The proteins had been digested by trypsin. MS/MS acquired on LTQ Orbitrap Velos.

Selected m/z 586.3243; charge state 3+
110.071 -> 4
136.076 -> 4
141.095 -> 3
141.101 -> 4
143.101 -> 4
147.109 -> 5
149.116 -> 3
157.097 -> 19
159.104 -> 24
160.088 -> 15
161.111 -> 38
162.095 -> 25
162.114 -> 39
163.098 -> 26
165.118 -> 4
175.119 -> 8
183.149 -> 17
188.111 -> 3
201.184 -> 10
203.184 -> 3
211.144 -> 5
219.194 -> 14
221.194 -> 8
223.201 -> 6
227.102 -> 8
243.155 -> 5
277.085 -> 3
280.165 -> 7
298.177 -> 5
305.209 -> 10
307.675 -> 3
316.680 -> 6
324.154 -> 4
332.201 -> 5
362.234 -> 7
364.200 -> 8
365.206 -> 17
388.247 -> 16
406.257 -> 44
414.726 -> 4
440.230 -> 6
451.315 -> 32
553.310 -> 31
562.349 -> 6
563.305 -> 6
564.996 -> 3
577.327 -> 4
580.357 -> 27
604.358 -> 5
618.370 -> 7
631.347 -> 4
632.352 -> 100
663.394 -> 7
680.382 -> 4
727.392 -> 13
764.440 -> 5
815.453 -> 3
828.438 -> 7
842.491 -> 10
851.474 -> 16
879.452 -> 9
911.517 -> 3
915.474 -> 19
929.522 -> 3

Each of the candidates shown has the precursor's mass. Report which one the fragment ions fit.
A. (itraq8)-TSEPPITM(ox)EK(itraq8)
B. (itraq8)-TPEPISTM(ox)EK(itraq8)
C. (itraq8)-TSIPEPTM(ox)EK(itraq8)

(itraq8)-TPEPISTM(ox)EK(itraq8), candidate B. Count the b and y ions that match: 8 for A, 12 for B and 8 for C.

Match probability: 99%
Identified fragments: 632.352 [b3+], 406.257 [b1+], 451.315 [y1+], 580.357 [y2+], 915.474 [y5+], 851.474 [y5-CH4SO+], 727.392 [y3+], 305.209 [intact tag], 842.491 [b5+], 364.200 [y3++], 663.394 [y3-CH4SO+], 280.165 [int(PIS-H2O)], 828.438 [y4+], 562.349 [y2-H2O+], 563.305 [y7++], 332.201 [y3-CH4SO++], 604.358 [a3+], 298.177 [int(PIS)], 764.440 [y4-CH4SO+], 324.154 [int(PEP)], 414.726 [y4++], 911.517 [b6-H2O+], 929.522 [b6+]